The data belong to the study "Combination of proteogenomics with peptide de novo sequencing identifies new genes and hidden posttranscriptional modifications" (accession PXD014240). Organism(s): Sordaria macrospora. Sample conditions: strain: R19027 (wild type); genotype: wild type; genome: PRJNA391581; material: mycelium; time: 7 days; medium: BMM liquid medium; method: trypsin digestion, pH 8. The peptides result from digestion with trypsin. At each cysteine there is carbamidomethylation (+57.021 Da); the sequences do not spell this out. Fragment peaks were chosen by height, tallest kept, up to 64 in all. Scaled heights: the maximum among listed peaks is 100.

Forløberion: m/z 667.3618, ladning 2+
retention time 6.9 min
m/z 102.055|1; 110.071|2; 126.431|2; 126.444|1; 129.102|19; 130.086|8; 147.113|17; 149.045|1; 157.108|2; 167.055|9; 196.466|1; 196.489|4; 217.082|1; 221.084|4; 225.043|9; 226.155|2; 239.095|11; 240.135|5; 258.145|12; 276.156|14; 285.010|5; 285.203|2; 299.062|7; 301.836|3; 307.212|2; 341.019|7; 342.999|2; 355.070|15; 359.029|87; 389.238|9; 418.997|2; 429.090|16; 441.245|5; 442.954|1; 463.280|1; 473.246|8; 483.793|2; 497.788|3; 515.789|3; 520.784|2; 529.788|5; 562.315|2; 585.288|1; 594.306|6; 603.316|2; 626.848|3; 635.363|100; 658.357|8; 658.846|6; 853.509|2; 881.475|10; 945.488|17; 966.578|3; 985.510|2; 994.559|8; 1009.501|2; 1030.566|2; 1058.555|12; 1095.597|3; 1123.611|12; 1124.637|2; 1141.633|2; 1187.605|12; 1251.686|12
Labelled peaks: imm. E = 102.06 | y1-H2O+ = 129.10 | y1-NH3+ = 130.09 | y1+ = 147.11 | y2-H2O+ = 258.15 | y2+ = 276.16 | b2+ = 285.20 | y3+ = 389.24 | b8++ = 473.25 | b9-H2O++ = 520.78 | b9++ = 529.79 | b10++ = 594.31 | p-CH4SO++ = 635.36 | p-H2O++ = 658.36 | p-NH3++ = 658.85 | b8+ = 945.49 | a9+ = 1030.57 | b9+ = 1058.56 | b10-CH4SO+ = 1123.61 | b10+ = 1187.61
Plausible peptides:
1) RKPM(+15.99)SLSEIEK (prob. 90%)
Chemical formula: C56H100N16O19S | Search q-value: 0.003 | Protein match: AMMECR1 domain-containing protein (SMACR_06406, A0A8S8ZHC6) | Position in protein: 21-31 | Taxon: Sordaria macrospora | Precursor neutral mass: 1332.709 Da | Order taken from the database: R1-K2, P3-E8